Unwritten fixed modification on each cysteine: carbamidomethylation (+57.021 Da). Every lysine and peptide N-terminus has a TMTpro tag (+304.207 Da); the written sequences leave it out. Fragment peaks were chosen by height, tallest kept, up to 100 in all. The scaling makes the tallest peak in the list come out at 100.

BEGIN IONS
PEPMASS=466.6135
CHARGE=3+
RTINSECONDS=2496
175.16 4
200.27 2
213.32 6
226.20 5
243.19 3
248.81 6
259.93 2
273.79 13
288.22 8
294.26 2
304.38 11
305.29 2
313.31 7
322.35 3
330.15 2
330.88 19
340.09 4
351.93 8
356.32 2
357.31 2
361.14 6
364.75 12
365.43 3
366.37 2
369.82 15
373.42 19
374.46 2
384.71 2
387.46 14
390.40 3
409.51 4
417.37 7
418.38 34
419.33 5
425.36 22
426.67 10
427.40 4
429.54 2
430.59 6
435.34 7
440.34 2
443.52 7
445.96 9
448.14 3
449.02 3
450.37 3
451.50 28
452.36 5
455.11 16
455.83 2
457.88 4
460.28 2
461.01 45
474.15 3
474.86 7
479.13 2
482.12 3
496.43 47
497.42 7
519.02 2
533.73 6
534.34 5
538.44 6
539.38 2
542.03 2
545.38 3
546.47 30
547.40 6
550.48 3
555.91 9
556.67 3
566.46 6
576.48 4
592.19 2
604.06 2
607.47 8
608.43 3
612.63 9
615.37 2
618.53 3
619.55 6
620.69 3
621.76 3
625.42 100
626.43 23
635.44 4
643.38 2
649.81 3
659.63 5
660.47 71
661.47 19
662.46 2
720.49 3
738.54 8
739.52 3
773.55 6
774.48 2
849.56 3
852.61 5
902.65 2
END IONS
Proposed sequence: LQNIEAHLR
P(correct): 99%
Error: +5.4 ppm; Matched intensity: 63%; Bonds covered: 8 of 8; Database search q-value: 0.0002; From protein: MAP3K12-binding inhibitory protein 1 (MBIP, Q9NS73); Protein positions: 252-260; Protein's organism: Homo sapiens; Measured neutral mass: 1396.819 Da
Peak assignments: 175.16 y1, 273.79 b2^2, 288.22 y2, 304.38 y5-H2O^2, 330.88 b3^2, 369.82 y6^2, 387.46 b4^2, 390.40 a1, 418.38 b1, 419.33 b1 13C, 425.36 y3, 426.67 y7^2, 461.01 prec-H2O^3, 496.43 y4, 497.42 y4 13C, 546.47 b2, 547.40 b2 13C, 555.91 b7^2, 612.63 b8^2, 625.42 y5, 626.43 y5 13C, 660.47 b3, 661.47 b3 13C, 738.54 y6, 739.52 y6 13C, 773.55 b4, 774.48 b4 13C, 852.61 y7, 902.65 b5

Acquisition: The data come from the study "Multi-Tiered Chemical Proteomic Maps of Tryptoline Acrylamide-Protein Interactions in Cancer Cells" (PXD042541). Source species: Homo sapiens. Recorded for this sample: strain: Ramos; material: cells. Proteins were proteolysed with trypsin. Spectra were acquired by CID fragmentation. Low-resolution MS/MS; allow 0.5 m/z on fragment masses.